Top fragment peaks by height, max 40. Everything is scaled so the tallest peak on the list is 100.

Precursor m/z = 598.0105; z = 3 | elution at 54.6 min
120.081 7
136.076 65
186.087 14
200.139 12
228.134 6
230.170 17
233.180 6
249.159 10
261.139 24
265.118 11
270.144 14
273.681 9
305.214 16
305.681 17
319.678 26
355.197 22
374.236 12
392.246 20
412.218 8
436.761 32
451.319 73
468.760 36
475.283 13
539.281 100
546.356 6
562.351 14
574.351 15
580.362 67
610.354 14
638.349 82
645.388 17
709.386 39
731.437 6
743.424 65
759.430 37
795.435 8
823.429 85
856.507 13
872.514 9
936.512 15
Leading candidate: [+304.2071]-SM[+15.9949]VANLLYEK[+304.2071] (firm)
Modified residues: a TMTpro tag on the N-terminus, oxidation on M2 and a TMTpro tag on K10 | Elemental formula: C68[13C]14H136N14[15N]4O23S | Monoisotopic mass: 1791.0098 Da | Intensity explained: 75% | Backbone bonds with an ion: 9 of 9 | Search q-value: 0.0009 | Specificity: one end was not made by the enzyme
Explained peaks: 136.076 is imm Y | 186.087 is internal AN | 200.139 is internal NL-CO | 228.134 is internal NL | 305.214 is tag ion | 392.246 is b1+ | 451.319 is y1+ | 475.283 is b2-CH4SO+ | 539.281 is b2+ | 562.351 is y2-H2O+ | 574.351 is b3-CH4SO+ | 580.362 is y2+ | 610.354 is a3+ | 638.349 is b3+ | 645.388 is b4-CH4SO+ | 709.386 is b4+ | 743.424 is y3+ | 759.430 is b5-CH4SO+ | 795.435 is a5+ | 823.429 is b5+ | 856.507 is y4+ | 872.514 is b6-CH4SO+ | 936.512 is b6+

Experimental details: Biological source: Homo sapiens. Peptides were generated by digestion with trypsin. Spectra were recorded on Q Exactive using HCD fragmentation.